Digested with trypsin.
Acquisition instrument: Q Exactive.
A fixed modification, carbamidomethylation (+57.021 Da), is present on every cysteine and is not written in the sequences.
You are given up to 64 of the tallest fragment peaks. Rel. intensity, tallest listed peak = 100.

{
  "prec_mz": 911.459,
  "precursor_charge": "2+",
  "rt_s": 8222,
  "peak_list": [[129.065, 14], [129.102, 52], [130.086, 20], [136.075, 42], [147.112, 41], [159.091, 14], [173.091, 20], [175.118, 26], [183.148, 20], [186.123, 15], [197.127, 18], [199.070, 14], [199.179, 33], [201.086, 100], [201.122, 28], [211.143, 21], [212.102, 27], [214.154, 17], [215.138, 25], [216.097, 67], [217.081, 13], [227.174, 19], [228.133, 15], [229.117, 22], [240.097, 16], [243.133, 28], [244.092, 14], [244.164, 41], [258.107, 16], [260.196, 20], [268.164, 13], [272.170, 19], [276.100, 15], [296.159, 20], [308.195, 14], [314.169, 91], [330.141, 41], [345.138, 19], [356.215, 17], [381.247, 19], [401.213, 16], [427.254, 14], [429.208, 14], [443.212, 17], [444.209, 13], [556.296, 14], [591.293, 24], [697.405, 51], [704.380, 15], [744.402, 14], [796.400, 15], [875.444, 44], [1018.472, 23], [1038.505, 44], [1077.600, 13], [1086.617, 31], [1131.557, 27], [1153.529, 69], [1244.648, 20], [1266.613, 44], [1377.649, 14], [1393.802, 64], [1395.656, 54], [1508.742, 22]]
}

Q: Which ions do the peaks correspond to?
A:
129.102	y1-H2O
130.086	y1-NH3
136.075	Imm-Y
147.112	y1
173.091	a2
199.070	int. SE-H2O
199.179	int. LI-CO
201.086	b2
201.122	int. LS
215.138	int. IE-CO
217.081	int. SE
227.174	int. LI
228.133	int. NL
229.117	int. ID
243.133	int. IE
260.196	y2
296.159	b3-H2O
314.169	b3
356.215	int. LIE
427.254	b4
444.209	int. NLSE
556.296	b5
591.293	y5
704.380	y6
875.444	y8
1038.505	y9
1153.529	y10
1266.613	y11
1377.649	y12-H2O
1395.656	y12
1508.742	y13

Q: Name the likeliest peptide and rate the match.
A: EALIEIDYGNLSEDLK, confident